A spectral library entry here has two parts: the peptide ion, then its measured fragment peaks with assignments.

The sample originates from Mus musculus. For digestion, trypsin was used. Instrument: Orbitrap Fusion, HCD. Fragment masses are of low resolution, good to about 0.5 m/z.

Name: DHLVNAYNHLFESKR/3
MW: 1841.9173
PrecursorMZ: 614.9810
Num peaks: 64
129.14 51
130.10 8
136.04 15 imm(Y)
147.12 8
159.13 8
175.13 17 y1
225.10 15 a2
236.07 12
244.19 19
251.12 16
253.11 100 b2
254.17 14
341.26 79
342.30 17
348.25 8 b3-H2O
366.18 38 b3
367.17 10 b3+i
390.23 8 y3
408.41 69
440.67 13
458.76 20 y7(2+)
465.23 11 b4
498.39 8
499.34 8
507.48 21
532.90 22 b9(2+)
567.38 29
577.24 91
577.93 82
590.47 55
609.45 63
626.10 62
666.40 46 y5
690.06 43 y11(2+)
705.98 44
739.60 68 y12(2+)
778.16 31
779.22 54 y6
796.13 80 y13(2+)
797.03 33
807.55 18
818.11 22
832.14 28
840.98 12
881.27 28
896.18 14
913.55 9
916.53 12 y7
927.52 13 b8
928.50 8 b8+i
945.00 8
980.56 17
1010.58 18
1011.67 14
1014.58 6
1015.47 5
1030.53 11 y8
1031.59 7 y8+i
1153.58 9
1154.54 9
1155.45 3
1193.61 6 y9
1194.62 4 y9+i
1310.64 4
Certainty: 99%

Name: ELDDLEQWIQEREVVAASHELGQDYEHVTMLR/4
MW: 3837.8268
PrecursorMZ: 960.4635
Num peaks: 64
136.11 6 imm(Y)
175.13 5 y1
197.10 7
215.15 36 a2
225.09 8 b2-H2O
229.13 4
242.18 9
243.12 11 b2
340.17 9 b3-H2O
344.13 6
378.97 7 y6(2+)
455.16 22 b4-H2O
457.18 4
473.19 9 b4
520.34 11 y4
540.26 6
558.31 6 a5
568.28 8 b5-H2O
586.29 4 b5
619.46 7 y5
629.46 6 y16(3+)
651.30 5
652.38 5
686.34 5
697.40 8 b6-H2O
715.41 5 b6
731.60 6 y12(2+)
756.41 8 y6
768.54 5
782.32 7
787.21 5
814.38 7
842.92 13 b13(2+)
857.67 7
864.65 10 y14(2+)
871.44 6
893.94 7
900.01 34 y23(3+)
900.66 25
951.85 32
956.41 84
999.85 57 y25(3+)
1000.67 16
1028.68 17 y18(2+) or b26(3+)
1042.39 40 y26(3+)
1043.05 39
1085.55 79 y27(3+)
1086.39 36
1123.23 29 y28(3+)
1123.89 11
1143.13 8
1161.55 27 y29(3+)
1162.24 14
1193.77 15 y30-H2O(3+)
1200.08 100
1200.99 12
1221.55 5
1222.67 4
1237.56 7
1241.60 4
1336.79 5
1337.72 4
1348.71 9 y11
1349.68 8 y11+i
Certainty: 98%

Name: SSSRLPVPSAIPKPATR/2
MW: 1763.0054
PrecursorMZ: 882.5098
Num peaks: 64
129.20 37
130.11 11
147.08 14 a2
157.09 7
175.13 28 b2 or y1
216.07 12
226.18 14
227.10 9
243.21 8
258.11 10
341.17 8
372.25 11
393.17 8
397.29 8
416.33 9
418.23 20 b4
419.34 7 b4+i
444.30 8 y4
445.41 7
468.12 8
500.26 9
515.46 10
531.33 12 b5
563.38 11
589.46 12
593.28 10
601.41 12
602.44 13
608.57 12
669.49 13 y6
670.48 13
692.59 15
730.38 13
736.49 20
742.88 61 y14-H2O(2+)
762.60 13
767.38 23
782.49 18 y7
838.51 84
850.86 51
874.35 100 prec-NH3(2+)
875.22 65
917.64 11
933.67 11
964.60 11 b10-H2O
973.22 12
974.41 11
980.02 10
1000.69 18
1022.58 12
1032.58 17
1037.57 13 y10
1038.64 19
1045.17 16
1106.80 10
1108.57 8
1140.53 10
1150.94 9
1172.34 11
1173.78 11
1215.77 8 y12-H2O
1233.69 12 y12
1234.71 28
1235.80 13
Certainty: 99%